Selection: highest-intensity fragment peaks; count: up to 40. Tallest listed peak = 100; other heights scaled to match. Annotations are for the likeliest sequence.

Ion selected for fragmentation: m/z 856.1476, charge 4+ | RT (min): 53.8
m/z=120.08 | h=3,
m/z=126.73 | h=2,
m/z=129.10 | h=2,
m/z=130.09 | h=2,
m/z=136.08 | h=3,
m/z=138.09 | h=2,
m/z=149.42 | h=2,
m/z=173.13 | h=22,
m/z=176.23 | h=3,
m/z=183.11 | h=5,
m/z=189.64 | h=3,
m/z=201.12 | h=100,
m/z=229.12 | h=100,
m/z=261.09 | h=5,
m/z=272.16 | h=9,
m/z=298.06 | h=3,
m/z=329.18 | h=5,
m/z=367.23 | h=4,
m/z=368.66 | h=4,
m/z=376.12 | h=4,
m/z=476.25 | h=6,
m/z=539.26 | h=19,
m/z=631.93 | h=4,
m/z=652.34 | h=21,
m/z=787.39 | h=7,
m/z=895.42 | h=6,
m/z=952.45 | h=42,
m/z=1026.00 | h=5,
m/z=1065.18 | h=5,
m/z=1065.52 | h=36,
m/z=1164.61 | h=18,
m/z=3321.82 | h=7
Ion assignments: y4 (539.26), y5 (652.34), y7 (895.42), y8 (952.45), y10 (1164.61), b2 (229.12), a2 (201.12), internal-EM (261.09), internal-MED (376.12), immonium F (120.08), immonium Y (136.08)
Candidates:
1) VEMEDWEGNLRYAEYSHFVLGNELNSYR with an M+1 precursor	good
Formula: C152H218N40O49S
Theoretical neutral mass: 3419.5517 Da
Share of listed intensity explained: 70%
Source protein: Angiopoietin-related protein 7 (ANGPTL7, O43827)
Protein positions: 221-248
Taxon: Homo sapiens
Precursor neutral mass: 3420.561 Da (M+1 peak)
Order taken from the database: V1-E2, M3-F18, V19-L20, N22-E23, N25-R28

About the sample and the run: Sample: Homo sapiens. Protease: trypsin. Precursors were fragmented using HCD.